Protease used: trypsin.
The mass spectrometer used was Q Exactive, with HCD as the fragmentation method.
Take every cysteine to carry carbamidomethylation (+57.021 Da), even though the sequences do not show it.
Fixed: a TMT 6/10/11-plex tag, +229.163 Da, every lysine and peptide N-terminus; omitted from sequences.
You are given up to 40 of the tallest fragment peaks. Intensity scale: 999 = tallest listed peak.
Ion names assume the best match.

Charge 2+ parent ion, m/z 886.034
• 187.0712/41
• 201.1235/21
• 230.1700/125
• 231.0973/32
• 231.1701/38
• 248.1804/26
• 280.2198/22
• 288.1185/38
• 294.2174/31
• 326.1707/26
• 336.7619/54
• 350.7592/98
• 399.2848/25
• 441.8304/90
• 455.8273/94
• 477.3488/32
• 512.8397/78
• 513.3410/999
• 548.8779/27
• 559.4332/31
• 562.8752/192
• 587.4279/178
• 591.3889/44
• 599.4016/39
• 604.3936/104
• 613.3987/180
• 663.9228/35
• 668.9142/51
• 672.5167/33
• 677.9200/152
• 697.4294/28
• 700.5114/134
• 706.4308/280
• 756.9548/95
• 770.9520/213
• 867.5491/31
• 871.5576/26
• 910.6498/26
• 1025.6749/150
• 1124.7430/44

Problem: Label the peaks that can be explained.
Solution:
y2	231.17
b1	587.43
b2	700.51
b4	910.65
b5	1025.67
b6	1124.74
b6 2+	562.88
b7 2+	613.40
b8 2+	677.92
b9 2+	706.43
b10 2+	770.95
b7-H2O 2+	604.39
b8-H2O 2+	668.91
b9-H2O 2+	697.43
a1	559.43
a2	672.52
EG internal	187.07
VT internal	201.12
TE internal	231.10
TEG internal	288.12
PID internal	326.17
cleaved tag	230.17

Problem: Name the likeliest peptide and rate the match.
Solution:
- KLPIDVTEGEVI (confident)